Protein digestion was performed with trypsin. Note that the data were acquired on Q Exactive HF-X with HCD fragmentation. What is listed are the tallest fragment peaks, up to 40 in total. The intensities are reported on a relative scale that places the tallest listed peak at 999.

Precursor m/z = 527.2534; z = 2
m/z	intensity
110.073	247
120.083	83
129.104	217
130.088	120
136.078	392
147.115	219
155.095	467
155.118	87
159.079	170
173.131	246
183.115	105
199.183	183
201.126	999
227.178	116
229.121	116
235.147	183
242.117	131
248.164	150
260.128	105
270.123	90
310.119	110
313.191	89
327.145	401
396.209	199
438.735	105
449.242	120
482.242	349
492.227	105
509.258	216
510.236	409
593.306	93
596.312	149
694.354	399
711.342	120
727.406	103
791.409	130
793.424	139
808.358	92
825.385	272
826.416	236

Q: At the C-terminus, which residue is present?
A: Lysine, K.

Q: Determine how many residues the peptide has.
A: 9 residues long.

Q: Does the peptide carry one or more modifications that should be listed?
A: The answer is no.

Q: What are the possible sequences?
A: DLNDFSNTK
Certainty: 99%

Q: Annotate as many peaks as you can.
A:
imm F 120.08
y1-H2O 129.10
y1-NH3 130.09
y1 147.12
a2 201.13
b2 229.12
y2 248.16
y4 449.24
y5 596.31
y6 711.34
y7-NH3 808.36
y7 825.39
Likely co-fragmented peptide: TGTVTMDVTK, charge 2, m/z 526.78; its peaks: b2 159.08, b3 260.13, y5 593.31, y6 694.35, y7 793.42